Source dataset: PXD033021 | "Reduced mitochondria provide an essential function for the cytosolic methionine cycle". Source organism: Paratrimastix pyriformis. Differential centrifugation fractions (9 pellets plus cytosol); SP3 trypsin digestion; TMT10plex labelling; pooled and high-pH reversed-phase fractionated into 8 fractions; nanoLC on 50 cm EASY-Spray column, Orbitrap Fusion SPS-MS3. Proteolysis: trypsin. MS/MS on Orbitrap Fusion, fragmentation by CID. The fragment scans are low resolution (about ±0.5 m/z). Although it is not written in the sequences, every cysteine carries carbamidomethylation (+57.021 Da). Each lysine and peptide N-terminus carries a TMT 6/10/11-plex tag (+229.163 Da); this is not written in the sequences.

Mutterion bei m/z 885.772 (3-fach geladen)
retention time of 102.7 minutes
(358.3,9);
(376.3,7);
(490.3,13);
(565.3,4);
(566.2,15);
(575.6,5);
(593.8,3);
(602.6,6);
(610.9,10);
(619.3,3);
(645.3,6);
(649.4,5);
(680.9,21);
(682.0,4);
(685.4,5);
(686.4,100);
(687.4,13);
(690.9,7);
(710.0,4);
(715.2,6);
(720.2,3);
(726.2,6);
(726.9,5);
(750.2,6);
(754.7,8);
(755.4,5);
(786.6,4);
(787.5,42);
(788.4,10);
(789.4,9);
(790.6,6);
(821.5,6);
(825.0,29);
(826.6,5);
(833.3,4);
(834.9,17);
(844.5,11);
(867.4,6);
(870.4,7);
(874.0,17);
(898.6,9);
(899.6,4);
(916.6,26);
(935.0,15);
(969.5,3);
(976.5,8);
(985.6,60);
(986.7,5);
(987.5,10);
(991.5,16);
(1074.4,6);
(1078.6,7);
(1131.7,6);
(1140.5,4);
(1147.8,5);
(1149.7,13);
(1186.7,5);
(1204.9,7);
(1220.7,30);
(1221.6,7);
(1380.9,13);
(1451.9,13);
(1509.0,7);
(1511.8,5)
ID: QPM(+15.99)LEFSAACAGCAETPVNK (99%)
Modifications: oxidation on M3
Chemical formula: C107[13C]8H185N27[15N]2O36S3
Calculated monoisotopic mass: 2654.2908 Da
Share of listed intensity explained: 66%
Bond coverage: 13 of 19
Protein: Pyruvate:ferredoxin oxidoreductase (PAPYR_12211, A0ABQ8U3W5)
Residues: 1527-1546
Order not fixed by the main ion series: Q1-E5, P17-V18
Annotation:
m/z 376.3: y(1)
m/z 490.3: y(2)
m/z 686.4: y(4)
m/z 787.5: y(5)
m/z 916.6: y(6)
m/z 987.5: y(7)
m/z 1147.8: y(8)
m/z 833.3: y(14)++
m/z 844.5: b(5)
m/z 991.5: b(6)
m/z 1078.6: b(7)
m/z 1220.7: b(9)
m/z 610.9: b(9)++
m/z 1380.9: b(10)
m/z 690.9: b(10)++
m/z 1451.9: b(11)
m/z 754.7: b(12)++
m/z 834.9: b(13)++
m/z 870.4: b(14)++
m/z 935.0: b(15)++
m/z 985.6: b(16)++
m/z 898.6: y(6)-H2O
m/z 1186.7: y(9)-H2O
m/z 976.5: b(16)-H2O++
m/z 1149.7: b(8) or y(19)++
m/z 687.4: y(4) 13C
m/z 788.4: y(5) 13C
m/z 1221.6: b(9) 13C